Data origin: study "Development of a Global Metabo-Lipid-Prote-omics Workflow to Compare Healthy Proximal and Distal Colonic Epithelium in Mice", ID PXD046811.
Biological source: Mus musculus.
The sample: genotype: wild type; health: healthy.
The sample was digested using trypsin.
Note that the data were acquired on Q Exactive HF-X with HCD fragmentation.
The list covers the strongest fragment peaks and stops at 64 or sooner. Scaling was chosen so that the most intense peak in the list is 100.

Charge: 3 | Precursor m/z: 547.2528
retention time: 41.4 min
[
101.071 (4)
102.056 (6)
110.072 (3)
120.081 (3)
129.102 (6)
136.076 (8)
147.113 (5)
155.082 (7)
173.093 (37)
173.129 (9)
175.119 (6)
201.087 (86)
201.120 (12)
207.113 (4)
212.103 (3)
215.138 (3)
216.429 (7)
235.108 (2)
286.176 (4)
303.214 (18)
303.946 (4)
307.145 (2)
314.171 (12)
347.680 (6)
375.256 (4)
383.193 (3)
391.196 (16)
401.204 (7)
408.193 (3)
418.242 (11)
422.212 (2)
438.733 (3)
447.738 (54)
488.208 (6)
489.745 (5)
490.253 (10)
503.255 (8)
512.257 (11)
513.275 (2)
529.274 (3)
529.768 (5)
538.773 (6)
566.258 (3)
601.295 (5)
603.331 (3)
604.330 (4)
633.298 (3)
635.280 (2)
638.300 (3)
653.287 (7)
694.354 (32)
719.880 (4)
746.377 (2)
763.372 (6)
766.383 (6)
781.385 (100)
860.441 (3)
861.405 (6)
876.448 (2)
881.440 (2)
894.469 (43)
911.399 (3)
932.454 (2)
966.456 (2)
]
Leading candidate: SREDIQGSEMVTC[+57.0215]K
Probability: 0.90
Modified residues: carbamidomethylation on C13; Formula: C64H110N20O26S2; Calculated mass: 1638.7342 Da; Error: +1.5 ppm; Matched intensity: 6%; Bonds covered: 7 of 13; Protein match: Gigaxonin (Gan, Q8CA72); Residues: 478-491; Protein's organism: Mus musculus
Ion assignments:
147.113  y1
307.145  y2
408.193  y3
638.300  y5
911.399  y8
488.208  b4
601.295  b5
129.102  y1-H2O
101.071  imm Q
102.056  imm E